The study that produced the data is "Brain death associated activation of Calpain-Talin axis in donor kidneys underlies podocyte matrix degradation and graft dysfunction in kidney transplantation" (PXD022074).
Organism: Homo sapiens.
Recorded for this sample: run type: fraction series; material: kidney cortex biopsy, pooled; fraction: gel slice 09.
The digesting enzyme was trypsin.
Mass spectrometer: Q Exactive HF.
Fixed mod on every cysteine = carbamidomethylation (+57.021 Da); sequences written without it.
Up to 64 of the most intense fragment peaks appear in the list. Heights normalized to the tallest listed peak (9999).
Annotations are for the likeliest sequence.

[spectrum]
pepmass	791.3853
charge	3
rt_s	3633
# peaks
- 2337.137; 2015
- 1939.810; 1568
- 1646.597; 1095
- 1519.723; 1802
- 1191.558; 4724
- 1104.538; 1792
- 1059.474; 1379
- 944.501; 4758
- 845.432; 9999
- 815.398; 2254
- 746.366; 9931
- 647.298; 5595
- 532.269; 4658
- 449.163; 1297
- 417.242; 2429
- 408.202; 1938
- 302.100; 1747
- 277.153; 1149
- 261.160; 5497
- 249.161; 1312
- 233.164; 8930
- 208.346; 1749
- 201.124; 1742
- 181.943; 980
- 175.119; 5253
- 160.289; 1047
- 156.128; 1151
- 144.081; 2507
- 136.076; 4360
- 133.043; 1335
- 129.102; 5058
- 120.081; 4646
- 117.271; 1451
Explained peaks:
y1	175.119
y3	417.242
y4	532.269
y5	647.298
y6	746.366
y7	845.432
y8	944.501
y9	1104.538
y10	1191.558
y13	1519.723
b2	261.160
a2	233.164
int. LS	201.124
int. DDA	302.100
int. FDDA	449.163
imm F	120.081
imm C(cam)	133.043
imm Y	136.076
Assignment: IFDDAYKSQLSCVVVDDIER 99%
Modifications: only the fixed ones; Formula: C103H162N26O36S; Explained intensity: 75%; Backbone bonds with an ion: 11 of 19; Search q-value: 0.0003; Taxon: Homo sapiens; Residues whose order the peaks leave open: I1-F2, D3-K7, S8-L10, I18-E19